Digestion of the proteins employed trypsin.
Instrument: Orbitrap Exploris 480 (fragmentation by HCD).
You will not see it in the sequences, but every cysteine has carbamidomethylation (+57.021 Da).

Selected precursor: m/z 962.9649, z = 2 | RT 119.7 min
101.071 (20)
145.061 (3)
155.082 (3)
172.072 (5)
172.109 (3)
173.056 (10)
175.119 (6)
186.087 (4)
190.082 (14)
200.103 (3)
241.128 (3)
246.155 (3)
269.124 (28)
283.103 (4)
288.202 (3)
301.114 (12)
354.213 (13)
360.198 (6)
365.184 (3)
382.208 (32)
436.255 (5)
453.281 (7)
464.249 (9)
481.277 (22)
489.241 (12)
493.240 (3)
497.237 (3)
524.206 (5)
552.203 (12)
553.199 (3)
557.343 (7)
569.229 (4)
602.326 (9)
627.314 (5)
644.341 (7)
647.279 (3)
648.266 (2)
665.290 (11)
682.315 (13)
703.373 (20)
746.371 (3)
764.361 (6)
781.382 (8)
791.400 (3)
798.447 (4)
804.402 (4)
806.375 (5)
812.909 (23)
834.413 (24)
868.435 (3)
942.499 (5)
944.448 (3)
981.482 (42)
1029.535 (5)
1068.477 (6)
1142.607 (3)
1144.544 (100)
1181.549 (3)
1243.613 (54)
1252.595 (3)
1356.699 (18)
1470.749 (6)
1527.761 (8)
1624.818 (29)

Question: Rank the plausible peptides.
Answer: {"DGQPGNLVYFMTIENAR": "99%"}

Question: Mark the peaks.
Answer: y1 175.119 | y2 246.155 | y3 360.198 | y4 489.241 | y5 602.326 | y6 703.373 | y7 834.413 | y8 981.482 | y9 1144.544 | y10 1243.613 | y11 1356.699 | y12 1470.749 | y13 1527.761 | y14 1624.818 | y14²⁺ 812.909 | b2 173.056 | b3 301.114 | b6 569.229 | b7 682.315 | b8 781.382 | b9 944.448 | y14-NH3²⁺ 804.402 | b3-H2O 283.103 | b6-NH3 552.203 | b7-NH3 665.290 | b8-NH3 764.361 | a2 145.061 | PG internal 155.082 | GN internal 172.072 | GQ internal 186.087 | PGN internal 269.124 | PGNL internal 382.208 | PGNLV internal 481.277 | PGNLVY internal 644.341 | Q immonium 101.071

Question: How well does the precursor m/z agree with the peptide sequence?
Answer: Calc. m/z 962.9647, error +0.2 ppm.